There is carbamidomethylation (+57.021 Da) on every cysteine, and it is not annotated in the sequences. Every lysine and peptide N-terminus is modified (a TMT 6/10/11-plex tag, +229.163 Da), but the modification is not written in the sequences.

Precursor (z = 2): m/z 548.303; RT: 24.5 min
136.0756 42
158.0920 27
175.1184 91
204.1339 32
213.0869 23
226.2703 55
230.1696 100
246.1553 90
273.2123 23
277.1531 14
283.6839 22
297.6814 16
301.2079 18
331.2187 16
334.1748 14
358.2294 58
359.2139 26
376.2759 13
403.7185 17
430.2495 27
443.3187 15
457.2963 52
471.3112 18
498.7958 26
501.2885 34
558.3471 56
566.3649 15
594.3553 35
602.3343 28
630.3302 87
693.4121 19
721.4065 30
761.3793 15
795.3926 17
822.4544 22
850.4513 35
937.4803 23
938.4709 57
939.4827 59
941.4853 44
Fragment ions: whole tag = 230.17, y1 = 175.12, y2 = 246.16, b2 = 358.23, b4 = 558.35, imm. Y = 136.08, b6 = 850.45, b5 = 721.41, y1-NH3 = 158.09, a1 = 273.21, a6 = 822.45, a5 = 693.41, b1 = 301.21, b3 = 471.31, y7 = 795.39, a3 = 443.32
Peptide candidates:
1. AGLSYEAR - very strong
PTMs: only the fixed ones
Elemental formula: C45[13C]4H79N12[15N]O15
Theoretical neutral mass: 1094.5923 Da
Share of listed intensity explained: 47%
Bond coverage: 7 of 7
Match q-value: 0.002
Source protein: Zinc finger protein 644 (ZNF644, Q9H582)
Position in protein: 989-996
Order taken from the database: none

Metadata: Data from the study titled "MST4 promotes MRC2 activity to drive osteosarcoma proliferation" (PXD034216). Sample organism: Homo sapiens. The sample: strain: SaOS-2; material: osteosarcoma cells; tmt mix: MST4 overexpression and empty vector control, three replicates each. Digestion: trypsin. Mass spectrometer: Orbitrap Fusion. Fragmentation method: HCD.